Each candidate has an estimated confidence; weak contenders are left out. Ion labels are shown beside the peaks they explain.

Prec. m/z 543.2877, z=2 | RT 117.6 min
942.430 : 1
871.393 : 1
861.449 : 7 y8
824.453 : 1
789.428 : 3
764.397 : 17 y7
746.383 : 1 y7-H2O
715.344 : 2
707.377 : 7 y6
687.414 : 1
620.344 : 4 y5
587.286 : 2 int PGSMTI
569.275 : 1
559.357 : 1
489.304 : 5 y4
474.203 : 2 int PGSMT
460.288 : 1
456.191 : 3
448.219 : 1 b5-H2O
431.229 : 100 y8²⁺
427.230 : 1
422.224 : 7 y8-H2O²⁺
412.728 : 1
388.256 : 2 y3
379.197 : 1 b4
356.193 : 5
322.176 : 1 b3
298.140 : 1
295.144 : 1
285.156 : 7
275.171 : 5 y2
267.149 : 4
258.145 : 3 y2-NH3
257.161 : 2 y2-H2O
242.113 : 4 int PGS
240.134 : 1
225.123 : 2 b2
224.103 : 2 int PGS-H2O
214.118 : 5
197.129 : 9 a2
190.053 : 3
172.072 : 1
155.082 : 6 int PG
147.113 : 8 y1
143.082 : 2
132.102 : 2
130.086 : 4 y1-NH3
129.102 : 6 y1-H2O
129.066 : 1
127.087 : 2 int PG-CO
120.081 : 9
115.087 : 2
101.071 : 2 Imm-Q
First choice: (-17.03)-QLPGSMTIQK (0.99)
Mods: cyclisation to pyroglutamate on the N-terminus
Intensity explained: 77%
Bond coverage: 8 of 9
Order taken from the database: Q1-L2

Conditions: The sample under study is from Homo sapiens. Experimental condition: material: cells; strain: 143B.TK- and its rho0 derivative (mixed); method: SILAC labelling, Q Exactive; silac mix: rho0 cells versus parental 143B.TK- cells. enzyme=trypsin. For these spectra the fragmentation method was HCD.